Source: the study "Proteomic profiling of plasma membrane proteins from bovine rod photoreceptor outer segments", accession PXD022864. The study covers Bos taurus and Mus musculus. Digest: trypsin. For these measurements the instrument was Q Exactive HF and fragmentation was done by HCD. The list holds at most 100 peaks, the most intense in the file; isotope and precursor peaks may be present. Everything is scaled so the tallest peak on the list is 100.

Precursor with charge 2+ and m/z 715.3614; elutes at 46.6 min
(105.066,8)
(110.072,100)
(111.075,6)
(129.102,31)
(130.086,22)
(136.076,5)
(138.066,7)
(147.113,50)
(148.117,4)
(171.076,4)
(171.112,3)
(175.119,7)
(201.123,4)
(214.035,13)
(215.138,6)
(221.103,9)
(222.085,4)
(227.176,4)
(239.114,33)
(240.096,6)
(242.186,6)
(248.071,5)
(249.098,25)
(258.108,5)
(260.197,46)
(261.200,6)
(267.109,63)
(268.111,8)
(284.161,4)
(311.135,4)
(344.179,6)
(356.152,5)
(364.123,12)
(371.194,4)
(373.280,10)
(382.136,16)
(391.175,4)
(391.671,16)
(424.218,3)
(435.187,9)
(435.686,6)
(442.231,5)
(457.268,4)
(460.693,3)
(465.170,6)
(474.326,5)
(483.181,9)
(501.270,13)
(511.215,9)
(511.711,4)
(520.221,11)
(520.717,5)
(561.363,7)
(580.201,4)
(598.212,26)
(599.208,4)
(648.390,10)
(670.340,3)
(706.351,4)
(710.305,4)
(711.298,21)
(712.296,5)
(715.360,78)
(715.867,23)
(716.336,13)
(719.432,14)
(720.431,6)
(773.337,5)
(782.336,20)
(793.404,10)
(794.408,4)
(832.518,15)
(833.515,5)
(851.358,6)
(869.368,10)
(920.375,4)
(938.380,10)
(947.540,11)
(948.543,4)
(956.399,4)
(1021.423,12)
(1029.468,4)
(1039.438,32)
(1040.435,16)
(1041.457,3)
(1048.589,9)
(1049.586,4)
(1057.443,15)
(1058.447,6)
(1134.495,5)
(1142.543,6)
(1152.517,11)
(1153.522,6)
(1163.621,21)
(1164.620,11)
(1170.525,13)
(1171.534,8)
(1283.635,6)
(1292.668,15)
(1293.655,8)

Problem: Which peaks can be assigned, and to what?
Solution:
ion	m/z
y_1	147.113
y_2	260.197
y_3	373.280
y_4	474.326
y_5	561.363
y_6	648.390
y_7	719.432
y_8	832.518
y_9	947.540
y_10	1048.589
y_11	1163.621
y_12	1292.668
b_2	267.109
b_3	382.136
b_4	483.181
b_5	598.212
b_6	711.298
b_6^2+	356.152
b_7	782.336
b_7^2+	391.671
b_8	869.368
b_8^2+	435.187
b_9	956.399
b_10	1057.443
b_11	1170.525
b_12	1283.635
y_1-H2O	129.102
y_1-NH3	130.086
y_2-H2O	242.186
b_2-H2O	249.098
b_3-H2O	364.123
b_4-H2O	465.170
b_5-H2O	580.201
b_8-H2O	851.358
b_9-H2O	938.380
b_10-H2O	1039.438
b_10-H2O^2+	520.221
b_11-H2O	1152.517
a_2	239.114
a_11	1142.543
prec-H2O^2+	706.351
prec^2+	715.360
int(TI)	215.138
int(II)	227.176
imm H	110.072
imm H isotope	111.075
y_1 isotope	148.117
y_2 isotope	261.200
b_2 isotope	268.111
b_8^2+ isotope	435.686
b_6 isotope	712.296
prec^2+ isotope	715.867
y_7 isotope	720.431
y_8 isotope	833.515
y_9 isotope	948.543
b_10-H2O isotope	1040.435
y_10 isotope	1049.586
b_10 isotope	1058.447
b_11-H2O isotope	1153.522
y_11 isotope	1164.620
b_11 isotope	1171.534

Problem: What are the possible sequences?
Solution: HEDTN(+0.98)LASSTIIK (prob. 99%)

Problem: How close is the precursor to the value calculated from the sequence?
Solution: Expected m/z 715.3621; deviation -1.0 ppm.

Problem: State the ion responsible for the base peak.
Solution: Identity of m/z 110.072: imm H - the immonium ion of histidine.

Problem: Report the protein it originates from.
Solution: S-arrestin (SAG, P08168, Bos taurus), residues 301 to 313 (other genes whose proteins hold it: 1).

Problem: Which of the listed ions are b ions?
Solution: b2, b3, b4, b5, b6, b7, b8, b9, b10, b11 and b12.